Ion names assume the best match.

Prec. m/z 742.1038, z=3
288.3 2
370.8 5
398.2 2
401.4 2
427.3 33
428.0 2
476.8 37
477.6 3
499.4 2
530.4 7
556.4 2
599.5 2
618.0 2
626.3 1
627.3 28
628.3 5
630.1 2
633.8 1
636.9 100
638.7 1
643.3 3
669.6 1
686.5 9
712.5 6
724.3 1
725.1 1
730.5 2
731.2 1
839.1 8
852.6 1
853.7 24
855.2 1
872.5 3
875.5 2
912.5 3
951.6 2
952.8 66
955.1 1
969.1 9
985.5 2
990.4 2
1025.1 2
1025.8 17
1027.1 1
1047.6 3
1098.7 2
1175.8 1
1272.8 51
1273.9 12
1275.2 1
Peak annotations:
| m/z | ion |
|---|---|
| 288.3 | y2 |
| 401.4 | y3 |
| 530.4 | y4 |
| 643.3 | y5 |
| 990.4 | y8 |
| 1047.6 | y9 |
| 1272.8 | y11 |
| 636.9 | y11^2 |
| 686.5 | y12^2 |
| 556.4 | b4 |
| 627.3 | b5 |
| 370.8 | b6^2 |
| 853.7 | b7 |
| 427.3 | b7^2 |
| 952.8 | b8 |
| 476.8 | b8^2 |
| 618.0 | b11^2 |
| 912.5 | b16^2 |
| 969.1 | b17^2 |
| 1025.8 | b18^2 |
| 839.1 | b15-H2O^2 |
| 712.5 | a6 |
| 628.3 | b5+i |
| 1273.9 | y11+i |
Likeliest peptide: [TMT6plex]-GVLGAILVPQGDMTLELIR (prob. 99%)
Modified residues: a TMT 6/10/11-plex tag on the N-terminus
Monoisotopic mass: 2223.2864 Da
Precursor error: +1.4 ppm
Share of listed intensity explained: 92%
Source protein: Ribonuclease TUDOR 1 (PAPYR_394, A0ABQ8UVL2)
Position in protein: 238-256
Species: Paratrimastix pyriformis
Neutral mass: 2223.290 Da
Cleavage: one end was not made by the enzyme

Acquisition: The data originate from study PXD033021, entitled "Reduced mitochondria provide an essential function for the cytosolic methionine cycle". The sample was sourced from Paratrimastix pyriformis. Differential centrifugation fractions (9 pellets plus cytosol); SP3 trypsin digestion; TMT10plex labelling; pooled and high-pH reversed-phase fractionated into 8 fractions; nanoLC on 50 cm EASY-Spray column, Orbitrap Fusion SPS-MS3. Conditions of this sample: material: cells; tmt channels: differential centrifugation subcellular fractions (LOPIT). Proteins were proteolysed with trypsin. Instrument used: Orbitrap Fusion. Fragmentation used: CID. Fragment m/z values are accurate only to about 0.5.